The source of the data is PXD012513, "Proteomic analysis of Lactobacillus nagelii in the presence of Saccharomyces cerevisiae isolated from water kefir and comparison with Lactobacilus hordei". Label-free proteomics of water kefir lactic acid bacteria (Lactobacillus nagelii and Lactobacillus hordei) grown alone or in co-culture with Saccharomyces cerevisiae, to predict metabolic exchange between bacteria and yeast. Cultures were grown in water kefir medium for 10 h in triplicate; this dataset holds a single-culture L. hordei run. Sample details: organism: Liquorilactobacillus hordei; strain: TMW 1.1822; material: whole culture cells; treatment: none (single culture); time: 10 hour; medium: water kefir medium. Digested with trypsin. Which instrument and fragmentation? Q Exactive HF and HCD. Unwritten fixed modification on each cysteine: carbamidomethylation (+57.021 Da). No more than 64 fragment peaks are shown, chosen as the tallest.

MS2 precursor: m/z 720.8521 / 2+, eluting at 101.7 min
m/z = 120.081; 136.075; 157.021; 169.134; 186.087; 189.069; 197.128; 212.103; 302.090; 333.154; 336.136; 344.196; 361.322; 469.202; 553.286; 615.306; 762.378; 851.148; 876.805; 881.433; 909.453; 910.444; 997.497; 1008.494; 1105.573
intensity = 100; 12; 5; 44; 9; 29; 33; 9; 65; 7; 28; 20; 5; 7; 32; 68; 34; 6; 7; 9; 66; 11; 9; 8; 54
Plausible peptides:
- MGFPVFFPQNEK | fairly confident, 90%
Mods: none
Bonds covered: 5 of 11
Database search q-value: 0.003
Organism: Liquorilactobacillus hordei
Peptide ends: one end was not made by the enzyme
Fragment assignments: 120.081: immonium F; 169.134: PV-CO internal; 189.069: b2; 197.128: PV internal; 336.136: b3; 344.196: FPV internal; 469.202: PQNE internal; 553.286: y9++; 615.306: y5; 762.378: y6; 909.453: y7; 1105.573: y9